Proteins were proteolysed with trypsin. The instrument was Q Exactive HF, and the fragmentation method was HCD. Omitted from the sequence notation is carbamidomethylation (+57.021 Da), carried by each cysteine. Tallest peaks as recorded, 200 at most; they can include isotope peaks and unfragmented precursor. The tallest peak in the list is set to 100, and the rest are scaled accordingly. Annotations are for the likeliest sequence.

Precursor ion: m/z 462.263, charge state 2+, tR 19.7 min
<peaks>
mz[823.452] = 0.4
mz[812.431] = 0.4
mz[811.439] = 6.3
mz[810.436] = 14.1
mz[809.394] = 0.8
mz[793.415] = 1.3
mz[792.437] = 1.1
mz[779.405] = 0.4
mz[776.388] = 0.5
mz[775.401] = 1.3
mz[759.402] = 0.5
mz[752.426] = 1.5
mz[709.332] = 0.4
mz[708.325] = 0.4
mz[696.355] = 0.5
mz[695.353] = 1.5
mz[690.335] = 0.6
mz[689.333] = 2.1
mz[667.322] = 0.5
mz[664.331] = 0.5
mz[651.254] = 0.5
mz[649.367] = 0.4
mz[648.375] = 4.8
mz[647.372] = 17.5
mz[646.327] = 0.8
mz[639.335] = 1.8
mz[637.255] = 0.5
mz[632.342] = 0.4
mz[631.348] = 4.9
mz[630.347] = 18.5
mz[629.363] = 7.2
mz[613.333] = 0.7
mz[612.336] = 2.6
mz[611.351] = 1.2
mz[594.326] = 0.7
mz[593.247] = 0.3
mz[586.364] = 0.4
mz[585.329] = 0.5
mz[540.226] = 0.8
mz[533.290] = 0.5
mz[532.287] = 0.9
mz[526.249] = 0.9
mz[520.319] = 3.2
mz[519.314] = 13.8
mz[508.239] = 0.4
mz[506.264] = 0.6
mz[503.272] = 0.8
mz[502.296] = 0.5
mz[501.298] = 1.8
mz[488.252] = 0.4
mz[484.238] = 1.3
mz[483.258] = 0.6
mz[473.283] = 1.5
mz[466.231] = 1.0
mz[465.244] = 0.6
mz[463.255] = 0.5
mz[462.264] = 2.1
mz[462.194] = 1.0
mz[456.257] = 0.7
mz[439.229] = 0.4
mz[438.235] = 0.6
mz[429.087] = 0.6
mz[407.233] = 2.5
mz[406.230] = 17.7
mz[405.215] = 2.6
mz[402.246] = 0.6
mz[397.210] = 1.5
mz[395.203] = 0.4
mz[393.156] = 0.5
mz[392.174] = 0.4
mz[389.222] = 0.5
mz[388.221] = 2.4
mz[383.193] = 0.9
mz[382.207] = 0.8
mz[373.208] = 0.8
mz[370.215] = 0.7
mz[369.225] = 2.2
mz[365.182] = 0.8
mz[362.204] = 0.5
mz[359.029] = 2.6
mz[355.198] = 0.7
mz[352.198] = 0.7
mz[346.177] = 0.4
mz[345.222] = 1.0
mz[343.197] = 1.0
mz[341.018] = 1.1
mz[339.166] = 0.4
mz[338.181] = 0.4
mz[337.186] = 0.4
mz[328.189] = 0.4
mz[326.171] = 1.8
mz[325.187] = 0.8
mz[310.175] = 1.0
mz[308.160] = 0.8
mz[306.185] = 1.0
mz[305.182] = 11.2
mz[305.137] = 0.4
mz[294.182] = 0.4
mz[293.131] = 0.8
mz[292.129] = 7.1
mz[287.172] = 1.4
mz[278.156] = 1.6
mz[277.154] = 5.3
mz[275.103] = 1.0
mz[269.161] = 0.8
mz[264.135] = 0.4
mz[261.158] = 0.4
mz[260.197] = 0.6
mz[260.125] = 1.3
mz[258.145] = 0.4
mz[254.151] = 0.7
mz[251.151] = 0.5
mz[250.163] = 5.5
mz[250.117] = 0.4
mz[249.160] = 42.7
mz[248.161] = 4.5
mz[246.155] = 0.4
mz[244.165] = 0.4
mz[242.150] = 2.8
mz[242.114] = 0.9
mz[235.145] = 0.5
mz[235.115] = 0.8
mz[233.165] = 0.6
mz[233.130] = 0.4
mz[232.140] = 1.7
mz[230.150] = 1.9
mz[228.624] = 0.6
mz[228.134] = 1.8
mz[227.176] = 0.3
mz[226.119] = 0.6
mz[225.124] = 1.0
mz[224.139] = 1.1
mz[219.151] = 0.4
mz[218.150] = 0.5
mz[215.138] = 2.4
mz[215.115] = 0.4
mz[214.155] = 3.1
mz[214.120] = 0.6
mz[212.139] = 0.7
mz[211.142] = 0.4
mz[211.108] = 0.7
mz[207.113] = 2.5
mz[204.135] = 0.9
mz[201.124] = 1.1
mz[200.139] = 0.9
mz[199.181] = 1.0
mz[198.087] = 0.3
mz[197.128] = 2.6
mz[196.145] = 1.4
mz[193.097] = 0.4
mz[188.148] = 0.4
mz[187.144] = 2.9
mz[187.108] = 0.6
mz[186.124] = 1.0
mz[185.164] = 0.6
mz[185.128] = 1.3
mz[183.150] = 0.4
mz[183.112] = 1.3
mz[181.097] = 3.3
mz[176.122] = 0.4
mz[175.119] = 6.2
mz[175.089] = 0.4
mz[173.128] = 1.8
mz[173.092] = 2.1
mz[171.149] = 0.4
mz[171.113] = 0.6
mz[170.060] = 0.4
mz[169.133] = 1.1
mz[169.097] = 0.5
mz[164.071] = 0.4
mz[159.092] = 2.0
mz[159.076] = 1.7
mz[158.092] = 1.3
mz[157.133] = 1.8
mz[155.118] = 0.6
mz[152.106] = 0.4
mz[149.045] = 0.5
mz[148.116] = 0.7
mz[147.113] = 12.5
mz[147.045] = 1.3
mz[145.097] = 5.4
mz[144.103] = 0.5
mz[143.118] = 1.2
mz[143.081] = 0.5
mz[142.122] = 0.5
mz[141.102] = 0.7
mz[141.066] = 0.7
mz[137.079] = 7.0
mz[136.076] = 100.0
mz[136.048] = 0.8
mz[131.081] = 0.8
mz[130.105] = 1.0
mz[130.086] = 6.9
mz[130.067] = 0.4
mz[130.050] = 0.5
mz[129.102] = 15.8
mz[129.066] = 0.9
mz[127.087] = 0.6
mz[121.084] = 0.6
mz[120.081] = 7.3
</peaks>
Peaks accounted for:
147.113  y1+
248.161  y2+
305.182  y3+
406.230  y4+
519.314  y5+
647.372  y6+
810.436  y7+
277.154  b2+
405.215  b3+
129.102  y1-H2O+
130.086  y1-NH3+
230.150  y2-H2O+
287.172  y3-H2O+
388.221  y4-H2O+
501.298  y5-H2O+
629.363  y6-H2O+
630.347  y6-NH3+
793.415  y7-NH3+
397.210  y7-NH3++
759.402  b7-H2O+
249.160  a2+
462.264  prec++
131.081  TG-CO internal
141.066  TG-H2O internal
159.076  TG internal
187.144  LT-CO internal
197.128  LT-H2O internal
214.155  QL-CO internal
215.138  LT internal
242.114  TGT-H2O internal
242.150  QL internal
260.125  TGT internal
264.135  YQ-CO internal
292.129  YQ internal
325.187  QLT-H2O internal
343.197  QLT internal
373.208  LTGT internal
506.264  YQLT internal
136.076  Y immonium
137.079  Y immonium isotope
148.116  y1+ isotope
188.148  LT-CO internal isotope
250.163  a2+ isotope
278.156  b2+ isotope
293.131  YQ internal isotope
306.185  y3+ isotope
389.222  y4-H2O+ isotope
407.233  y4+ isotope
520.319  y5+ isotope
631.348  y6-NH3+ isotope
648.375  y6+ isotope
811.439  y7+ isotope
Rank 1: LYQLTGTK
P(correct): 99%
PTMs: none
Formula: C42H70N10O13
Calculated mass: 922.5124 Da
Matched intensity: 73%
Cleavages seen: 7 of 7
Looks chimeric with: INYYPPR [z=2] - y1+ 175.119, b2+ 228.134, y3+ 369.225, y4+ 532.287, y5+ 695.353, y6+ 809.394